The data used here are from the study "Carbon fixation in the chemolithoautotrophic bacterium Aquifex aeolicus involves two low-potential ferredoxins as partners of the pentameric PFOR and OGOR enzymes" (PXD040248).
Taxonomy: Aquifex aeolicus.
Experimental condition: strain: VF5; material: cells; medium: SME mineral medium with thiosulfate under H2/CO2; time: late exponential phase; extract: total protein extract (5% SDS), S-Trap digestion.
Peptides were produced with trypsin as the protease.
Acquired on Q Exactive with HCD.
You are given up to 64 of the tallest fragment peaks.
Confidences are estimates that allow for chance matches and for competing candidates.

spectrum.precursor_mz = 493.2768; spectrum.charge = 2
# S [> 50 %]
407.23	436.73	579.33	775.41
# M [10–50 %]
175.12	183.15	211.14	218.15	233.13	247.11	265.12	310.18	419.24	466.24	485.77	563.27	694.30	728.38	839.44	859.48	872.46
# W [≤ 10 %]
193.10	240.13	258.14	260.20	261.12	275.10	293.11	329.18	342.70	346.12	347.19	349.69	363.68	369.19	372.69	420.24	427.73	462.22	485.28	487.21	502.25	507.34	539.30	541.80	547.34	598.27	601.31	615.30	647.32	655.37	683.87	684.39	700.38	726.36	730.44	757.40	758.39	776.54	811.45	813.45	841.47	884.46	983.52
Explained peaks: 310.18 y(2), 407.23 y(3), 775.41 y(6), 872.46 y(7), 436.73 y(7)²⁺, 211.14 b(2), 579.33 b(5), 839.44 b(7), 757.40 y(6)-H2O, 758.39 y(6)-NH3, 427.73 y(7)-H2O²⁺, 183.15 a(2), 811.45 a(7), 233.13 int(PY-CO), 261.12 int(PY), 369.19 int(PRD), 466.24 int(PPRD), 726.36 int(PPRDPY)
Peptide call: LPPRDPYK - 98%
Formula: C46H72N12O12 | Mass error: -0.2 ppm | Bond coverage: 5 of 7 | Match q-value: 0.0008 | Protein: Ferredoxin oxidoreductase alpha subunit (forA2, O67229) | Species: Aquifex aeolicus | Precursor neutral mass: 984.539 Da | Order not shown by the fragments: P3-D5